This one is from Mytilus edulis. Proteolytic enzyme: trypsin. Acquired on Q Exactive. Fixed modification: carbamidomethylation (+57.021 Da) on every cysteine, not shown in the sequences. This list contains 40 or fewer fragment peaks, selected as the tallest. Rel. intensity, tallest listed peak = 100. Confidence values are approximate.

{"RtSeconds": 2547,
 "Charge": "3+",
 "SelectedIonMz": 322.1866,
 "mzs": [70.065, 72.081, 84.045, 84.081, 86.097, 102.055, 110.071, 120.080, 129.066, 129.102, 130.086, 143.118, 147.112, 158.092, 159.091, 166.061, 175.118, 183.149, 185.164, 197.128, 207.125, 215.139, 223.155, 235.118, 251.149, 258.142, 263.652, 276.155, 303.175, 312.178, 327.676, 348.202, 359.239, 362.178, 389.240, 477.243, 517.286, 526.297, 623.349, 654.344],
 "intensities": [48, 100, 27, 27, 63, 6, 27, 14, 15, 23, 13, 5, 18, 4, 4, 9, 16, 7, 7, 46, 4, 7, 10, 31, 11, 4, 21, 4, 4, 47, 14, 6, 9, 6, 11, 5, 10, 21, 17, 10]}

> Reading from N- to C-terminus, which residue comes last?
That is lysine (K).

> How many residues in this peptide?
The peptide has 8 residues.

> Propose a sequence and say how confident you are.
1) EIVPHIEK - confident, 99%

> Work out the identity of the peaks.
  147.112 y1
  276.155 y2
  389.240 y3
  526.297 y4
  263.652 y4 2+
  623.349 y5
  312.178 y5 2+
  129.102 y1-H2O
  130.086 y1-NH3
  258.142 y2-H2O
  303.175 y5-H2O 2+
  102.055 a1
  215.139 a2
  197.128 int(VP)
  207.125 int(PH-CO)
  223.155 int(HI-CO)
  235.118 int(PH)
  251.149 int(HI)
  348.202 int(PHI)
  477.243 int(PHIE)
  70.065 Imm-P
  72.081 Imm-V
  84.045 Imm-E-H2O
  84.081 Imm-K-NH3
  86.097 Imm-L/I
  110.071 Imm-H